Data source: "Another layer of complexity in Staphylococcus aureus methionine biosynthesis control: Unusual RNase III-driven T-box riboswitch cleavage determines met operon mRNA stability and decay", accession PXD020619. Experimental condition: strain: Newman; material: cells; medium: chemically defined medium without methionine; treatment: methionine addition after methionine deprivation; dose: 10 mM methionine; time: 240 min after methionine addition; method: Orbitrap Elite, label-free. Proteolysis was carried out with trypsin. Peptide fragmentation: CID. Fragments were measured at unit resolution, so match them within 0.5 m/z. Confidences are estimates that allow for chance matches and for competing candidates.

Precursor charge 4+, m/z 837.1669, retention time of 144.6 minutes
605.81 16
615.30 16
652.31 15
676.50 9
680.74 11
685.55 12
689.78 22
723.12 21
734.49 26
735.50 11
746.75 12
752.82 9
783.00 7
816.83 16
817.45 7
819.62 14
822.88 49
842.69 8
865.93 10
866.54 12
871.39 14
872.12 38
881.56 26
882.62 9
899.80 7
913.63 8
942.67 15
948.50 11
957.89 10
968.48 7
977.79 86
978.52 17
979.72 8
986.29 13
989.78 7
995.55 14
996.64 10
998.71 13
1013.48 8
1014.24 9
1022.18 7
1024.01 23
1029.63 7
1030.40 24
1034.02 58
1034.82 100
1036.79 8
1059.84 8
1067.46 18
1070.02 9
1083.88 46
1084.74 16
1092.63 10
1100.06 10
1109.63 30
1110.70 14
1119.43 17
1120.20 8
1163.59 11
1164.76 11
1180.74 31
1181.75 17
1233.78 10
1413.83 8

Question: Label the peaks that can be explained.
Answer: 676.50: b11++, 734.49: y6, 735.50: y6 iso1, 746.75: y19+++ or b19+++, 822.88: b21+++, 881.56: y7, 882.62: y7 iso1, 913.63: b15++, 968.48: b16-H2O++, 977.79: b16++, 978.52: y8-NH3, 995.55: y8, 996.64: y8 iso1, 1034.02: b17++, 1083.88: b18++, 1092.63: y9-NH3 or b9-NH3, 1109.63: y9 or b9, 1119.43: y19++ or b19++, 1180.74: y10, 1181.75: y10 iso1

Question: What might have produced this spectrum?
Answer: IKDIYESMEEIADKC(+57.02)QIVANNFETIIMK (0.99)